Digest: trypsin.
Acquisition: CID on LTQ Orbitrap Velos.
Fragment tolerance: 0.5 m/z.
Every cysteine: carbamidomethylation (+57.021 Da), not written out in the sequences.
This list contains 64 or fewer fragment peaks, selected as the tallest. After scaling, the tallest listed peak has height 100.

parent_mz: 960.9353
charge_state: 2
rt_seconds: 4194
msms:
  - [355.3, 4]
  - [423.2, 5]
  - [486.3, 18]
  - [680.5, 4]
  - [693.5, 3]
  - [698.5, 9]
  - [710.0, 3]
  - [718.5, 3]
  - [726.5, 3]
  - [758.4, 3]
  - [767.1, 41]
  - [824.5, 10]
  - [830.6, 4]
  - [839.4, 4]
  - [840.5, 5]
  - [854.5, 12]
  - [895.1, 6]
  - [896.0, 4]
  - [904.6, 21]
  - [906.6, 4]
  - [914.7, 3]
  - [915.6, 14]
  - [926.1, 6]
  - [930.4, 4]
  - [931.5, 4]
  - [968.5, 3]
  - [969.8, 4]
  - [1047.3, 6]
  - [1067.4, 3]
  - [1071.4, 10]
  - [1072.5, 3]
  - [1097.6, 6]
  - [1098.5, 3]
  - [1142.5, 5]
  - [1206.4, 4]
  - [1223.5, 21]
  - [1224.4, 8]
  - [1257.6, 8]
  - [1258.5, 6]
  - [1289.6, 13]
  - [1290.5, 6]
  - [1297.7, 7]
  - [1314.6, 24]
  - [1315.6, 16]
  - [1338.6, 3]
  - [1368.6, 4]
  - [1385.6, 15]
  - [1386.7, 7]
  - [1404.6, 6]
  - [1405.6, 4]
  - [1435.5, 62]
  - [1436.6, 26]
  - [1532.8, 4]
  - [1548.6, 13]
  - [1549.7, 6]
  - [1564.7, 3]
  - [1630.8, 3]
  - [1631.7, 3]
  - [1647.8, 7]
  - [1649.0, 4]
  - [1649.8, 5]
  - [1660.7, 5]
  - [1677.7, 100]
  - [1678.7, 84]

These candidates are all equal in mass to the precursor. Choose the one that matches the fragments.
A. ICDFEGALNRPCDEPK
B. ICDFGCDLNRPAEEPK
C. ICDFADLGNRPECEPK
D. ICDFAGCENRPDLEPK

D: ICDFAGCENRPDLEPK. b and y ions matched: 11 for A, 11 for B, 12 for C and 21 for D.

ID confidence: 99%
Matched peaks:
- 1677.7: b(14)
- 1678.7: b(14) M+1
- 1435.5: b(12)
- 767.1: y(13) 2+
- 1436.6: b(12) M+1
- 1314.6: y(11)
- 904.6: y(15) 2+
- 1223.5: b(10)
- 486.3: y(4)
- 1315.6: y(11) M+1
- 1385.6: y(12)
- 1548.6: b(13)
- 854.5: y(7)
- 824.5: y(14) 2+ or b(7)
- 698.5: y(6)
- 1257.6: y(10)
- 1224.4: b(10) M+1
- 1386.7: y(12) M+1
- 1297.7: y(11)-NH3
- 1647.8: y(14)
- 1258.5: y(10) M+1
- 1097.6: y(9)
- 1549.7: b(13) M+1
- 1649.8: a(14)
- 1660.7: b(14)-NH3
- 1532.8: y(13)
- 1206.4: b(10)-NH3
- 1368.6: y(12)-NH3
- 1098.5: y(9) M+1
- 968.5: y(8)
- 693.5: y(12) 2+
- 1067.4: b(9)